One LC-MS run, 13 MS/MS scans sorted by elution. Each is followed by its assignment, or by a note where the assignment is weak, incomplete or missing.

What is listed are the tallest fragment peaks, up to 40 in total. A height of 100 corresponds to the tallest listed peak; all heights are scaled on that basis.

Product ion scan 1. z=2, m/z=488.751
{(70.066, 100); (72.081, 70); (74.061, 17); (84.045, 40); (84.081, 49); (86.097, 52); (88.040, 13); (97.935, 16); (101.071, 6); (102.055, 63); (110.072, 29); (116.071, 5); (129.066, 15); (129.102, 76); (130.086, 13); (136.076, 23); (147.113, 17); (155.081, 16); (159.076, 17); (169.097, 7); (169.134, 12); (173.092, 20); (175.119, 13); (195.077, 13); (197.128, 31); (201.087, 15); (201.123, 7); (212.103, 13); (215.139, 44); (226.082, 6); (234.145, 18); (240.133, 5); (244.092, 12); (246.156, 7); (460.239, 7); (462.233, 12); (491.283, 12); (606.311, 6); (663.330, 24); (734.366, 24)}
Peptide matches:
1. EIAGDASSVK (high, 95%)
Fragment matches: 147.11 (y1) | 491.28 (y5) | 606.31 (y6) | 663.33 (y7) | 734.37 (y8) | 129.10 (y1-18) | 130.09 (y1-17) | 102.06 (a1) | 215.14 (a2) | 244.09 (int. AGD) | 72.08 (imm. V) | 84.05 (imm. E-18) | 84.08 (imm. K-17) | 86.10 (imm. L/I) | 88.04 (imm. D)

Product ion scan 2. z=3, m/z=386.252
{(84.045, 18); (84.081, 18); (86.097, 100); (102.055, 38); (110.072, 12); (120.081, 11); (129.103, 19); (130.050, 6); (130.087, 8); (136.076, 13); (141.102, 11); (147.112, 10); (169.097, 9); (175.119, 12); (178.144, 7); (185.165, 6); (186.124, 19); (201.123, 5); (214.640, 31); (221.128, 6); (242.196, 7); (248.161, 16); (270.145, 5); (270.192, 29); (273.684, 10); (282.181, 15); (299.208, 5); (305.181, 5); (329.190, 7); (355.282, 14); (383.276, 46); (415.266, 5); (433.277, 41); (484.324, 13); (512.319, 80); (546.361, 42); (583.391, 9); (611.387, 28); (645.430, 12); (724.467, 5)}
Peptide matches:
1. RDIIIITGKK (low, 50%)
Fragment matches: 147.11 (y1) | 433.28 (y4) | 546.36 (y5) | 273.68 (y5^2) | 611.39 (b5) | 724.47 (b6) | 129.10 (y1-18) | 130.09 (y1-17) | 415.27 (y4-18) | 583.39 (a5) | 84.08 (imm. K-17) | 86.10 (imm. L/I)

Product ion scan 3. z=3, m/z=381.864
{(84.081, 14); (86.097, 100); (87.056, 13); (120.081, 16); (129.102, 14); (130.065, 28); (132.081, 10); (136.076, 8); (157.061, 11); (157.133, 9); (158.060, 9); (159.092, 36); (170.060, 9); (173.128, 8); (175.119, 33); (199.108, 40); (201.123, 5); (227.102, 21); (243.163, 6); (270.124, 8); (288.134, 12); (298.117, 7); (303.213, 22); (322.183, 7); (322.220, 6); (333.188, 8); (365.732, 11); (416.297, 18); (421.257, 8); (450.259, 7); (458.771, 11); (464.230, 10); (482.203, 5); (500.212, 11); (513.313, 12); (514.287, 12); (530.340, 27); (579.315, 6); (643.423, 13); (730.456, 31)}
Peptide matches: unassigned

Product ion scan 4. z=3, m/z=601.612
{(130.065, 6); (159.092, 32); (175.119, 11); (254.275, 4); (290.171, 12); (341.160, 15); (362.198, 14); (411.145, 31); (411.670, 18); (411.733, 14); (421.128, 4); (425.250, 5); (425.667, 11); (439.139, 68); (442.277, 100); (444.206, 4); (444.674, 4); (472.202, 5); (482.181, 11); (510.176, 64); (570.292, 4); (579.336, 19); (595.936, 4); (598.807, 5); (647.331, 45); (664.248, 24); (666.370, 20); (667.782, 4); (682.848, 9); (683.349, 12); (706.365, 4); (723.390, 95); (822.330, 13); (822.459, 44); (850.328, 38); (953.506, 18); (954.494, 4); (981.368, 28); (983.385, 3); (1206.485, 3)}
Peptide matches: no confident match

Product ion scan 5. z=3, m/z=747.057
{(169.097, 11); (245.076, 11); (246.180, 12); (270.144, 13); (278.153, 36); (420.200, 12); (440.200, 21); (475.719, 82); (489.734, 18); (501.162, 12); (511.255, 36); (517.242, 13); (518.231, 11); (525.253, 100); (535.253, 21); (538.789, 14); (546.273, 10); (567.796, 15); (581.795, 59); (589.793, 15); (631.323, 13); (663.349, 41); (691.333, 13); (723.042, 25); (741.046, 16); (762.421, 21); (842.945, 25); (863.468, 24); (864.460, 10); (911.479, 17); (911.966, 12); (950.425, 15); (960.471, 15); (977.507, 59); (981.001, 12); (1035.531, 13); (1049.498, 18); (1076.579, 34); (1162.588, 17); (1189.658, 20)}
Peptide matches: none found

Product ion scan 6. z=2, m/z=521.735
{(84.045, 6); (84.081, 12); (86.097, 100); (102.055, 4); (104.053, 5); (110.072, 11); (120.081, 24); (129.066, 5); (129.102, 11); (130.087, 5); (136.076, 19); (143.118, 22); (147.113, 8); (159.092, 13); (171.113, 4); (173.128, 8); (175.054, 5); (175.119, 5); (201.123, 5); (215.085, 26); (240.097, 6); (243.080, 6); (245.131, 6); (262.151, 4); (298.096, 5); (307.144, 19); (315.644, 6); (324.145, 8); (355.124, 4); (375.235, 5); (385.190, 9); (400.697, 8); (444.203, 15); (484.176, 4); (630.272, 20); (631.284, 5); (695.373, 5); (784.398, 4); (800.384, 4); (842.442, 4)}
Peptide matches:
1. FYKC(cam)HC(cam)K (low, 50%)
Fragment matches: 147.11 (y1) | 307.14 (y2) | 444.20 (y3) | 129.10 (y1-18) | 130.09 (y1-17) | 84.08 (imm. K-17) | 110.07 (imm. H) | 120.08 (imm. F) | 136.08 (imm. Y)

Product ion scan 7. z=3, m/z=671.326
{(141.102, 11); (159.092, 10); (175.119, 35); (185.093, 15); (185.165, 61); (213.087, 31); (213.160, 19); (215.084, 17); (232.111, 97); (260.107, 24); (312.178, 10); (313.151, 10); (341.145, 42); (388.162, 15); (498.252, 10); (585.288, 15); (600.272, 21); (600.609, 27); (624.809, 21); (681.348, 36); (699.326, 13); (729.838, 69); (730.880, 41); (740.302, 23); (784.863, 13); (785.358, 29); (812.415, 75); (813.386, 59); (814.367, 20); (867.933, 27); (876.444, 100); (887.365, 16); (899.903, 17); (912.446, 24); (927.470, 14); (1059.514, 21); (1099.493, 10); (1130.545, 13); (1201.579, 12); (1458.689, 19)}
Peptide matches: unidentified

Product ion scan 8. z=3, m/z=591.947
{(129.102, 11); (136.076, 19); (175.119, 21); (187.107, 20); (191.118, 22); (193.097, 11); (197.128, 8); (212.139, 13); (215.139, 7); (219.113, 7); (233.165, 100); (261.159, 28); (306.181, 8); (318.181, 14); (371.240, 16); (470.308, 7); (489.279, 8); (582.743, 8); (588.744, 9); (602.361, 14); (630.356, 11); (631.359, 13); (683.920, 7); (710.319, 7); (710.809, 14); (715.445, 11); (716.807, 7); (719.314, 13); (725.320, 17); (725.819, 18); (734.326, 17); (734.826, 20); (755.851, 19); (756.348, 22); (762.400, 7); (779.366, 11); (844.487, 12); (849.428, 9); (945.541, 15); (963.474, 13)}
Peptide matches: not identified

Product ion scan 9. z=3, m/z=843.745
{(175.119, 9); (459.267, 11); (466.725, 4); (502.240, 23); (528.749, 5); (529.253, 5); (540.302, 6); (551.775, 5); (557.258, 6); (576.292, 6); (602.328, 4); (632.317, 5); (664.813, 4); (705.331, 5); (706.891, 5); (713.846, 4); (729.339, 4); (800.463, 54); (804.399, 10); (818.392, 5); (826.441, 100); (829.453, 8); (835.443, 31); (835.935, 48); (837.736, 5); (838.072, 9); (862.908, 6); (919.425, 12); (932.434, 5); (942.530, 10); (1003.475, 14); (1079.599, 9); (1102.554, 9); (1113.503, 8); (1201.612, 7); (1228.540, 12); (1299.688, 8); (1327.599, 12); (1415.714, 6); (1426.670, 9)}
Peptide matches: no peptide assigned

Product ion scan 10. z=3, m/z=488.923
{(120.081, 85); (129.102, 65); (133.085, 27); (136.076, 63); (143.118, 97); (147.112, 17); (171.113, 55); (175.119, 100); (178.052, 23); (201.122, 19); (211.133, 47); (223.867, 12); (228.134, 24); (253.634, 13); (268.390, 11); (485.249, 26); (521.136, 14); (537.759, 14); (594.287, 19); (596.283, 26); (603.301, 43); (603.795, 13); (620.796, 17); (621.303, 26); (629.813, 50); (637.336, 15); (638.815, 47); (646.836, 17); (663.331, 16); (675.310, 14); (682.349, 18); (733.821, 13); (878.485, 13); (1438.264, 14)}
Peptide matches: no confident match

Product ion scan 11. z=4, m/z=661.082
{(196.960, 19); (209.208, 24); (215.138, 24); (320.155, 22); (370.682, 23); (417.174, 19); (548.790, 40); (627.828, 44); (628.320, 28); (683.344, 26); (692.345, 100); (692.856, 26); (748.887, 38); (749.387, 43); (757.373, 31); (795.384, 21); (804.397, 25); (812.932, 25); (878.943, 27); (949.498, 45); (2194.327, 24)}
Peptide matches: unassigned

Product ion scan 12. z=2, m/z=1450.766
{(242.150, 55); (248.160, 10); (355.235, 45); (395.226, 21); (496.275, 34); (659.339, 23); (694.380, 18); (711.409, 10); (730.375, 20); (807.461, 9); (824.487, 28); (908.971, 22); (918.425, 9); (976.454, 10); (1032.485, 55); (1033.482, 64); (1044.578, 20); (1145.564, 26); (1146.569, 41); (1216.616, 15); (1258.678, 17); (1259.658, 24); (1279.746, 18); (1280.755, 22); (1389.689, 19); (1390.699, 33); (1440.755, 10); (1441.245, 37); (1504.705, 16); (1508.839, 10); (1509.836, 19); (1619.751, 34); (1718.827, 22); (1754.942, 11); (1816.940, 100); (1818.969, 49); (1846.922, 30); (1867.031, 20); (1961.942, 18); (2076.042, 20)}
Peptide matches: unidentified

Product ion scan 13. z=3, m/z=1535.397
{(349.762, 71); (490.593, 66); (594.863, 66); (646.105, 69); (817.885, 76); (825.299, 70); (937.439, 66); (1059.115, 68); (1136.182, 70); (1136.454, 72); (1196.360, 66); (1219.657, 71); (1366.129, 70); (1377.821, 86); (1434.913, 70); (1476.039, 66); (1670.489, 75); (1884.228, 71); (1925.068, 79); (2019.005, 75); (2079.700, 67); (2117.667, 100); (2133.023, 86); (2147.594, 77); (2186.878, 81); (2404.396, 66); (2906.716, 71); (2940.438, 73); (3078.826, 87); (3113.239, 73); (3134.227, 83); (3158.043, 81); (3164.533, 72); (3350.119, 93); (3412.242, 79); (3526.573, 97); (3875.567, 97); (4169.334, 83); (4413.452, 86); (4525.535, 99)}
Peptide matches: no reliable match

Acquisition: Organism of origin: Nematostella vectensis. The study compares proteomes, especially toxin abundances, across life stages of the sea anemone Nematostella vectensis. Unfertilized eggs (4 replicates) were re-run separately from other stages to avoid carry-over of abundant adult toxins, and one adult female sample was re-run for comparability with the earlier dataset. Digestion enzyme: trypsin. The peptide ions were fragmented by HCD; the mass spectrometer was Q Exactive.